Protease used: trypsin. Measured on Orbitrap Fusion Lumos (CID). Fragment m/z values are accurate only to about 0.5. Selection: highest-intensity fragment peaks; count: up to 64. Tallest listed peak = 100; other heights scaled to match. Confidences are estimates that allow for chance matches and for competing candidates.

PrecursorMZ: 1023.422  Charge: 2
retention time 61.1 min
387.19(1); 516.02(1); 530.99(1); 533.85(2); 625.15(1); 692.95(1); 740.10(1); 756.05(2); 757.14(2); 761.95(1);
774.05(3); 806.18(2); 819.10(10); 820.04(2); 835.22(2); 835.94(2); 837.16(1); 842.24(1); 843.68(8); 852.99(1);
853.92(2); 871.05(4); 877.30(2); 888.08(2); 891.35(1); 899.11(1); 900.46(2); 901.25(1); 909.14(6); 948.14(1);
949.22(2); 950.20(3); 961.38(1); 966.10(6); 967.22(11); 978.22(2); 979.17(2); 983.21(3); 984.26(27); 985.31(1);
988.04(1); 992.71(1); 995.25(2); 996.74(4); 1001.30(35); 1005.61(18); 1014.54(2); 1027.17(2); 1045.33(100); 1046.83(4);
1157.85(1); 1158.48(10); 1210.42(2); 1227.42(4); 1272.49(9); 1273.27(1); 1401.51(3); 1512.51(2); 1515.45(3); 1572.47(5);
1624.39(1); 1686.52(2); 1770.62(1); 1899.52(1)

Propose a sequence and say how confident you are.
#1 DLMNGNENLPEGC[Nethylmaleimide]EEEK [0.99]

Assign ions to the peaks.
756.05 = b7-H2O | 774.05 = b7 | 819.10 = y6 | 820.04 = y6 isotope | 843.68 = y14++ | 871.05 = b8-NH3 | 888.08 = b8 | 909.14 = y15++ | 966.10 = y16++ | 983.21 = b9-H2O | 984.26 = b9-NH3 | 985.31 = b9-NH3 isotope | 1001.30 = b9 | 1027.17 = y8-H2O | 1045.33 = y8 | 1158.48 = y9 | 1227.42 = b11 | 1272.49 = y10 | 1401.51 = y11 | 1515.45 = y12 | 1572.47 = y13

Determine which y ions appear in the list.
y6, y8, y9, y10, y11, y12, y13, y14, y15 and y16.